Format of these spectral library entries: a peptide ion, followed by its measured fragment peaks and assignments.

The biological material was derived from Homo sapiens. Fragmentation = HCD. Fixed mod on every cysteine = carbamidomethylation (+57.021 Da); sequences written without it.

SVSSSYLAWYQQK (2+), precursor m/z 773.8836
peak(159.113, 100) a2
peak(185.165, 63)
peak(187.108, 61) b2
peak(823.411, 57) y6
peak(136.076, 54) Imm-Y
peak(752.378, 47) y5
peak(751.420, 44)
peak(750.919, 43)
peak(566.295, 33) y4
peak(110.072, 29)
peak(936.493, 28) y7
peak(627.357, 27)
peak(240.135, 26)
peak(120.081, 25)
peak(756.925, 24)
peak(129.103, 24) y1-H2O
peak(1360.641, 23) y11
peak(212.140, 22)
peak(350.183, 22)
peak(753.367, 22)
peak(403.231, 20) y3
peak(147.113, 20) y1
peak(274.141, 20) b3
peak(1191.649, 19)
peak(213.160, 19)
peak(1062.609, 18)
peak(765.427, 18)
peak(1099.547, 17) y8
peak(258.146, 16) y2-NH3
peak(1186.569, 16)
peak(756.419, 15)
peak(237.124, 15)
peak(201.124, 15)
peak(627.596, 14)
peak(244.093, 14)
peak(229.117, 13)
peak(175.120, 9)
peak(102.056, 9)
peak(200.140, 9)
peak(710.307, 9)
Conf.: 99%